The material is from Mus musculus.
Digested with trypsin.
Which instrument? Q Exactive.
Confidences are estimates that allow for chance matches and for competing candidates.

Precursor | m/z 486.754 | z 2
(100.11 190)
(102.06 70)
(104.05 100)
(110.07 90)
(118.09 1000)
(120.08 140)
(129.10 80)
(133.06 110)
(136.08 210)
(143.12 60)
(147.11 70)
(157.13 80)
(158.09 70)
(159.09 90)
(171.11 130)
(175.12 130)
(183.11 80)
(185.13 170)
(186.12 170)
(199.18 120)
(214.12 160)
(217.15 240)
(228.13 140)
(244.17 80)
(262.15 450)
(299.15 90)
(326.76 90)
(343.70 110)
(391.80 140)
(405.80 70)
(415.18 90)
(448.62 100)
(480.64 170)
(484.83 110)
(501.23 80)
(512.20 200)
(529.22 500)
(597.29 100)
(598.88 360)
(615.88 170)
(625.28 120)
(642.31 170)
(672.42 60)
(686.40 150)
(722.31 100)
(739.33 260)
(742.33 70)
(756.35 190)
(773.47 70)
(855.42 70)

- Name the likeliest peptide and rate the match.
  LGEDNINVV
Probability: 0.99

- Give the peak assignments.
  102.06: immonium E | 118.09: y1 | 143.12: a2 | 171.11: b2 | 217.15: y2 | 415.18: b4 | 501.23: a5 | 512.20: b5-NH3 | 529.22: b5 | 625.28: b6-NH3 | 642.31: b6 | 739.33: b7-NH3 | 756.35: b7 | 855.42: b8

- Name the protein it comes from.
  Serine protease 1 (PRSS1, P00760, Bos taurus), residues 73 to 81.